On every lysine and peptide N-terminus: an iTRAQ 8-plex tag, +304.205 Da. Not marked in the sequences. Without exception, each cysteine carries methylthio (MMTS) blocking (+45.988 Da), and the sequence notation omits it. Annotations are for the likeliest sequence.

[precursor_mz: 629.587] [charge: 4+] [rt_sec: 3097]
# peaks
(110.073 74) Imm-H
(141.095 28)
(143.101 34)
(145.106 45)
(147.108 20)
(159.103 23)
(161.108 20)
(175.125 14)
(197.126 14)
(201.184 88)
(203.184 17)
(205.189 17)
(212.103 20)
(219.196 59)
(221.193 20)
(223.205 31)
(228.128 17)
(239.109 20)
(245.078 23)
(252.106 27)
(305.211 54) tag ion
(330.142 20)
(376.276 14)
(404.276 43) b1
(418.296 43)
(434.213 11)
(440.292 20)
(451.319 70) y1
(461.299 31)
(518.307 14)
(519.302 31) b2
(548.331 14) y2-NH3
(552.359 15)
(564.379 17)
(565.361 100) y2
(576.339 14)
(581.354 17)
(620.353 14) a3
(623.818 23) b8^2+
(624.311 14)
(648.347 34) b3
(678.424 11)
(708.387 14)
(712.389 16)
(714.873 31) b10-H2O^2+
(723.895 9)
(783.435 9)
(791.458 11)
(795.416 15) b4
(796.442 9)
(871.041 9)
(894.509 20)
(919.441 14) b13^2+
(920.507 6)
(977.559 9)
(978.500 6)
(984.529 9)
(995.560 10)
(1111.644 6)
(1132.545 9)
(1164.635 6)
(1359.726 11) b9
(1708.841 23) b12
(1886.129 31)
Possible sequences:
* VDEFVTHNLSFDEINK (almost certain)
PTMs: only the fixed ones | Calculated monoisotopic mass: 2514.3216 Da | Bond coverage: 10 of 15 | Protein match: Alcohol dehydrogenase class-3 (ADH5, P11766) | Position in protein: 342-357 | Taxon: Homo sapiens | Measured neutral mass: 2514.319 Da | Order taken from the database: V5-N8, S10-D12

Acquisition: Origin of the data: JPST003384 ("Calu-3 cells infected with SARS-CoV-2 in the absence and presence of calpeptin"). The sample comes from Homo sapiens. Conditions of this sample: strain: Calu-3; material: cells. Protein digestion was performed with trypsin. The mass spectrometer was TripleTOF 5600.